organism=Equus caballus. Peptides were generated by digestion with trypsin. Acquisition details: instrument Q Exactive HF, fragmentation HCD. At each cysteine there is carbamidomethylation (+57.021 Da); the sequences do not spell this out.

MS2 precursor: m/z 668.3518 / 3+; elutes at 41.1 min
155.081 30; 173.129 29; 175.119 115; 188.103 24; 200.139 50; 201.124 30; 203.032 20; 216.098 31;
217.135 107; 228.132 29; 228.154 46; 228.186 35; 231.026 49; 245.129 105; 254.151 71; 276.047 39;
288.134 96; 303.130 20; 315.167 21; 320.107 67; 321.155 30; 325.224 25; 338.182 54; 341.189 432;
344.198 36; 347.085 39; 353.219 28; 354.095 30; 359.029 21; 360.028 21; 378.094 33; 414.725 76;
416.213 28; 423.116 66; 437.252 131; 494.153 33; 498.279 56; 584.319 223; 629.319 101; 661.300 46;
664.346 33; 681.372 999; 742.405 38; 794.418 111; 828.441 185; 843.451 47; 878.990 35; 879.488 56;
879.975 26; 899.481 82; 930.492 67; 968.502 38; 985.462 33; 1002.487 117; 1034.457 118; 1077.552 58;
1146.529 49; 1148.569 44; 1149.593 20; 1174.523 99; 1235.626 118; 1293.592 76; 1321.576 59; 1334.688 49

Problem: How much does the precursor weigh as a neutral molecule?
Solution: 2002.034 Da = 3 × (m/z − 1.00728).

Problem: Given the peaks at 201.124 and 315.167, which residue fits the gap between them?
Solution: The match is asparagine (N): gap 114.043, residue mass 114.043.

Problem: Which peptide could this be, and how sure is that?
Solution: {"LSNTPGVVSAFSTIMSVHR": "99%"}

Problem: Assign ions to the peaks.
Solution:
- 1235.626: y_11
- 175.119: y_1
- 794.418: y_15 2+
- 629.319: y_5
- 930.492: y_8
- 1077.552: y_9
- 498.279: y_4
- 1334.688: y_12
- 843.451: y_7
- 742.405: y_6
- 201.124: b_2
- 173.129: a_2
- 416.213: b_4
- 315.167: b_3

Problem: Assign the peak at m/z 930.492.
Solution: The ion y_8 accounts for m/z 930.492: the last 8 residues (STIMSVHR), charge 1+.

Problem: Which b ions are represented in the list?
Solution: b2, b3 and b4.

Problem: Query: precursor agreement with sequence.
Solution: Compared with the calculated m/z (668.3508), the error amounts to +1.5 ppm.

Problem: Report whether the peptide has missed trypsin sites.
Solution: There are none.